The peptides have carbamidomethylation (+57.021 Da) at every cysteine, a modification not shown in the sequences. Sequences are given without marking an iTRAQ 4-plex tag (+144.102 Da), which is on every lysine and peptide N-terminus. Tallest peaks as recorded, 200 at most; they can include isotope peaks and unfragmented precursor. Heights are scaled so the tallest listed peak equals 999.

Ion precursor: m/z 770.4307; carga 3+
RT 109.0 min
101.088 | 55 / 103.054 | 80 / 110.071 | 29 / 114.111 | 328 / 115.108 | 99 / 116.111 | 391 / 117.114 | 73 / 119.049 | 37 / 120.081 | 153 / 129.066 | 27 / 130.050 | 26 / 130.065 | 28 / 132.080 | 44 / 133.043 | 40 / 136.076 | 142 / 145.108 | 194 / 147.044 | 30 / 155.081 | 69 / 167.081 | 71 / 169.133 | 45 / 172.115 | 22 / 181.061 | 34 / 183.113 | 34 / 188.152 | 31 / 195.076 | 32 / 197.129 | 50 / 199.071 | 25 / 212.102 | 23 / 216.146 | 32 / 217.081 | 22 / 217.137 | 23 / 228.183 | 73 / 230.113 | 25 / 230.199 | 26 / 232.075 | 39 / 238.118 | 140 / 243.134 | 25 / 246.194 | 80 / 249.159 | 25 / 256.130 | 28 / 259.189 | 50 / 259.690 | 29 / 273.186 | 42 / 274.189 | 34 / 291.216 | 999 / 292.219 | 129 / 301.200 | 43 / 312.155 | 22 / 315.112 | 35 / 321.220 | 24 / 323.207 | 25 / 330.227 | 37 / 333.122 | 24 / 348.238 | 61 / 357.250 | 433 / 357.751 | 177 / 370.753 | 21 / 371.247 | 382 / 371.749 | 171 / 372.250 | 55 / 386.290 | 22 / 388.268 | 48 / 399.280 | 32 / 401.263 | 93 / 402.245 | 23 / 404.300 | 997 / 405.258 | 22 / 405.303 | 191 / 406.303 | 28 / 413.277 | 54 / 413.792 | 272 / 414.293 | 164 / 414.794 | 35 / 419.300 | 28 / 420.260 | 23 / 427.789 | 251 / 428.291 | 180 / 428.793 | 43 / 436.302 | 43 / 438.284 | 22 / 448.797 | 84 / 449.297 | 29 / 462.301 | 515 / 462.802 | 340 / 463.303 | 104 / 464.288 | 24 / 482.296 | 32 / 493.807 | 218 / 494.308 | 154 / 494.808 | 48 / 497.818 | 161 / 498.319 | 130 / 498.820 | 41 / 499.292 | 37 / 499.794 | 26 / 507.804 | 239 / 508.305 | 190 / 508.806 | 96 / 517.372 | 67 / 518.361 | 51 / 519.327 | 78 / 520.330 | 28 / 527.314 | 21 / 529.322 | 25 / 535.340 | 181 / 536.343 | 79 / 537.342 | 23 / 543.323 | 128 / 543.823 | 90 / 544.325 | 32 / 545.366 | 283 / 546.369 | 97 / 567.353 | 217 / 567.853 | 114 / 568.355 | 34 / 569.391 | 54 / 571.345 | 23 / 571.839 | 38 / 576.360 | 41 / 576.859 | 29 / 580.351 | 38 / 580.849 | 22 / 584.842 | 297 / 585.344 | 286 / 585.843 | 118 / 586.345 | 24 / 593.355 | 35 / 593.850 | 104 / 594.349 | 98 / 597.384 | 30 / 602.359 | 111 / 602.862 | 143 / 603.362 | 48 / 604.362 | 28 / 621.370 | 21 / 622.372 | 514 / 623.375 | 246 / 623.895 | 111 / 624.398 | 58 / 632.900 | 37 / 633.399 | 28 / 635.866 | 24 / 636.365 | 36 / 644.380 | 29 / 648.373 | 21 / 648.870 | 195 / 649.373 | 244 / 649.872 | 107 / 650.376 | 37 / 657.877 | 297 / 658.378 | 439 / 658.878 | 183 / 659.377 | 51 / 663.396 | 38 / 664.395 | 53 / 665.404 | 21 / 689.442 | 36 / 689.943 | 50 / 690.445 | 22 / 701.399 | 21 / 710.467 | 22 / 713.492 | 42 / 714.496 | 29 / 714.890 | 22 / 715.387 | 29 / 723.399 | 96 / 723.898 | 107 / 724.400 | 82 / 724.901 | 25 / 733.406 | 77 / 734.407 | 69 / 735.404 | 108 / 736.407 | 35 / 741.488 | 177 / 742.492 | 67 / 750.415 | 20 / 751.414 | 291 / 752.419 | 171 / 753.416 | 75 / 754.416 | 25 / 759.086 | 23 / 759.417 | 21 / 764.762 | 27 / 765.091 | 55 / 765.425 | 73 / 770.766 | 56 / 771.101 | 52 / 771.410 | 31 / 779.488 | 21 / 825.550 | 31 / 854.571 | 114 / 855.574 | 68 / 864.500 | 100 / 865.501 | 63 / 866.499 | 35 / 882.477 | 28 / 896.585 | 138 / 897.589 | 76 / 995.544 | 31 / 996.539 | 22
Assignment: AGKPVICATQMLESMIK, near certain, 99%
Elemental formula: C92[13C]9H177N24[15N]3O27S3 | Share of listed intensity explained: 61% | Backbone bonds with an ion: 14 of 16 | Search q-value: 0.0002 | Protein match: Pyruvate kinase PKM (PKM, P14618) | Protein positions: 320-336 | Protein's organism: Homo sapiens | Residues the ladder does not order: G2-K3, P4-V5
Annotated peaks:
mz,ion
291.22,y1
404.30,y2
622.37,y4
658.38,b10++ iso1
116.11,reporter
371.25,b5++
114.11,reporter
657.88,b10++
584.84,b9-H2O++
751.41,y5
585.34,b9-H2O++ iso1
545.37,b3
427.79,b6++
623.38,y4 iso1
649.37,b10-H2O++ iso1
507.80,b7++
648.87,b10-H2O++
145.11,tag ion
405.30,y2 iso1
508.31,b7++ iso1
658.88,b10++ iso2
535.34,y3
428.29,b6++ iso1
741.49,b5
371.75,b5++ iso1
752.42,y5 iso1
292.22,y1 iso1
543.32,b8++
585.84,b9-H2O++ iso2
854.57,b6
649.87,b10-H2O++ iso2
723.90,b11++ iso1
593.85,b9++
864.50,y6
115.11,reporter
594.35,b9++ iso1
546.37,b3 iso1
508.81,b7++ iso2
723.40,b11++
543.82,b8++ iso1
724.40,b11++ iso2
536.34,y3 iso1
733.41,y5-H2O
753.42,y5 iso2
117.11,reporter
765.43,prec-NH3+++ iso2
734.41,y5-H2O iso1
855.57,b6 iso1
517.37,a3
742.49,b5 iso1
865.50,y6 iso1
372.25,b5++ iso2
765.09,prec-NH3+++ iso1
659.38,b10++ iso3
197.13,internal PV
169.13,internal PV-CO
428.79,b6++ iso2
713.49,a5
273.19,b3++
133.04,imm(C(cam))
232.08,internal CA
499.29,b7-NH3++
330.23,internal GK
650.38,b10-H2O++ iso3
315.11,internal CAT-H2O
866.50,y6 iso2
216.15,b1
544.33,b8++ iso2
188.15,a1
995.54,y7
715.39,b11-NH3++ iso1
714.50,a5 iso1
604.36,y4-H2O
406.30,y2 iso2
764.76,prec-NH3+++
499.79,b7-NH3++ iso1
754.42,y5 iso3
199.07,internal ES-H2O
230.11,internal TQ
243.13,internal LE
724.90,b11++ iso3
586.35,b9-H2O++ iso3
333.12,internal CAT
537.34,y3 iso2
212.10,internal TQ-H2O
996.54,y7 iso1
714.89,b11-NH3++
386.29,y2-H2O
217.08,internal ES

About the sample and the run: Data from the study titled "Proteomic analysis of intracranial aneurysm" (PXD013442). The biological source of the sample is Homo sapiens. The sample: material: brain vessel tissue; groups in itraq mix: control and three intracranial aneurysm subgroups (pooled). The digesting enzyme was trypsin. The instrument was LTQ Orbitrap, and the fragmentation method was HCD.